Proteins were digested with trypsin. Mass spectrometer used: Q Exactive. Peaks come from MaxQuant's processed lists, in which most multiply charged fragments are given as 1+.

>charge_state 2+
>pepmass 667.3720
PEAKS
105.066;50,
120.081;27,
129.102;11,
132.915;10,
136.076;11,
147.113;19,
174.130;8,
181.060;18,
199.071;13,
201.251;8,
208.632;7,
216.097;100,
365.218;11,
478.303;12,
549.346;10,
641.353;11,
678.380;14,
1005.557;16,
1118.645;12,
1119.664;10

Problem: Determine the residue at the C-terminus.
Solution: That is lysine (K).

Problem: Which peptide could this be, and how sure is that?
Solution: SQLDVLEALFAK [0.99]

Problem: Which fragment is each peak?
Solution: 147.113 y1 | 365.218 y3 | 478.303 y4 | 549.346 y5 | 678.380 y6 | 1005.557 y9 | 1118.645 y10 | 216.097 b2 | 129.102 y1-H2O | 199.071 b2-NH3 | 120.081 F immonium

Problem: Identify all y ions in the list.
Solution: y1, y3, y4, y5, y6, y9 and y10.

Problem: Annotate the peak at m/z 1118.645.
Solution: At m/z 1118.645: y10, corresponding to the last 10 residues (LDVLEALFAK), charge 1+.